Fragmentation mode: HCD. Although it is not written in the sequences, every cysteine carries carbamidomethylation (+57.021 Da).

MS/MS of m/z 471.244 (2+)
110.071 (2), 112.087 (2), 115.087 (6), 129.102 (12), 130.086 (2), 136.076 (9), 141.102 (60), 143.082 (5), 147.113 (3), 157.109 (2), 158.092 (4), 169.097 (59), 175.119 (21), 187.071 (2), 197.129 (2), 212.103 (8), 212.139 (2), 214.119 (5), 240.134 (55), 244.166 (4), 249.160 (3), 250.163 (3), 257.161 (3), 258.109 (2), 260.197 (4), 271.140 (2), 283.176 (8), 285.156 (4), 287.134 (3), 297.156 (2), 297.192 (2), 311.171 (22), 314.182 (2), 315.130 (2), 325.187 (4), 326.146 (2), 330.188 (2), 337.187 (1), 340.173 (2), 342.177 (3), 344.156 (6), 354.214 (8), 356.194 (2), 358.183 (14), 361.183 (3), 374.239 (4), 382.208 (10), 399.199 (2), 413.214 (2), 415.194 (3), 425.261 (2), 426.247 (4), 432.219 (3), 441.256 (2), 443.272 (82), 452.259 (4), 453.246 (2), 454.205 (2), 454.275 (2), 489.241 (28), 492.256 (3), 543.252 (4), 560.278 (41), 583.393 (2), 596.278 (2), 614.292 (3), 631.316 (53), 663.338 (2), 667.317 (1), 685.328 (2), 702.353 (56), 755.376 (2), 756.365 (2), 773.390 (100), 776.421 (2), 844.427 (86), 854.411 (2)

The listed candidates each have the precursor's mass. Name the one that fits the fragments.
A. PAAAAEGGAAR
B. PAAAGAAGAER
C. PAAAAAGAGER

PAAAAAGAGER, option C. Matched ions (b and y): 10 for A, 9 for B and 14 for C.

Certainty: 0.99
Annotation: 175.119: y1 +R | 361.183: y3 +GE | 432.219: y4 +A | 489.241: y5 +G | 560.278: y6 +A | 631.316: y7 +A | 702.353: y8 +A | 773.390: y9 +A | 844.427: y10 +A | 169.097: b2 +PA | 240.134: b3 +A | 311.171: b4 +A | 382.208: b5 +A | 453.246: b6 +A | 157.109: y1-H2O | 158.092: y1-NH3 | 287.134: y2-NH3 | 344.156: y3-NH3 | 415.194: y4-NH3 | 543.252: y6-NH3 | 614.292: y7-NH3 | 685.328: y8-NH3 | 755.376: y9-H2O | 756.365: y9-NH3 | 492.256: b7-H2O | 141.102: a2 | 212.139: a3 | 283.176: a4 | 354.214: a5 | 115.087: int. AA-CO | 143.082: int. AA | 187.071: int. GE | 214.119: int. AAA | 258.109: int. AGE | 271.140: int. AAAG | 285.156: int. AAAA | 315.130: int. GAGE | 112.087: imm. R-NH3